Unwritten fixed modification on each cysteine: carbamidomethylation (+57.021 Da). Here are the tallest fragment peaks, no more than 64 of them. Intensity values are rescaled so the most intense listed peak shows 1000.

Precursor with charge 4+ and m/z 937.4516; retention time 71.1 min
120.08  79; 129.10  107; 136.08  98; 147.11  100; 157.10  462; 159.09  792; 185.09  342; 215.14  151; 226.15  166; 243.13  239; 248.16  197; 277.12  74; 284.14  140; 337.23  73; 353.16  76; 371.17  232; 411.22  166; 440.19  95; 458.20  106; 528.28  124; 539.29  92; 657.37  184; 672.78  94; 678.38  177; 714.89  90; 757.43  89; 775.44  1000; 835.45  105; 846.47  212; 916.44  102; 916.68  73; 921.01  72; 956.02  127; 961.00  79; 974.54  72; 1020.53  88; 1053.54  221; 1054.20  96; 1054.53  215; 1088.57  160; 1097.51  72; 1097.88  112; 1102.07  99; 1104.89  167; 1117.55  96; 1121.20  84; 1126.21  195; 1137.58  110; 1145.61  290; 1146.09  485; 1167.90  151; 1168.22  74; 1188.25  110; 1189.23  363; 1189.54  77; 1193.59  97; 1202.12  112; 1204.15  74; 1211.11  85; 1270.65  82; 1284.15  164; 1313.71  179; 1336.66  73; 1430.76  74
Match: SPWSMDENLM[+15.9949]HISYEAGILENPKNQAPPGLYTK (60%); else SPWSM[+15.9949]DENLMHISYEAGILENPKNQAPPGLYTK (40%)
Too few site-determining ions to place the modification firmly.
From protein: Argininosuccinate synthase (Ass1, P16460) | Taxon: Mus musculus | Neutral mass: 3745.777 Da
Identified fragments (first sequence):
147.11: y1
248.16: y2
411.22: y3
678.38: y6
775.44: y7
846.47: y8
974.54: y9
1088.57: y10
1313.71: y12
657.37: y12++
835.45: y15++
956.02: y18++
1020.53: y19++
1102.07: y20++
1145.61: y21++
1202.12: y22++
1270.65: y23++
1126.21: y30+++
1188.25: y31+++
185.09: b2
371.17: b3
458.20: b4
672.78: b11++
129.10: y1-H2O
757.43: y7-H2O
353.16: b3-H2O
440.19: b4-H2O
157.10: a2
215.14: int LE-CO
226.15: int PK
243.13: int LE
284.14: int PW
528.28: int PPGLY
539.29: int PKNQA
136.08: imm(Y)
159.09: imm(W)

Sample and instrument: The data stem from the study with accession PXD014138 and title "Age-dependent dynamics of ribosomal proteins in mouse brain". Derived from Mus musculus. The sample: strain: CD-1 IGS. The digesting enzyme was trypsin. The instrument in this experiment was Orbitrap Fusion.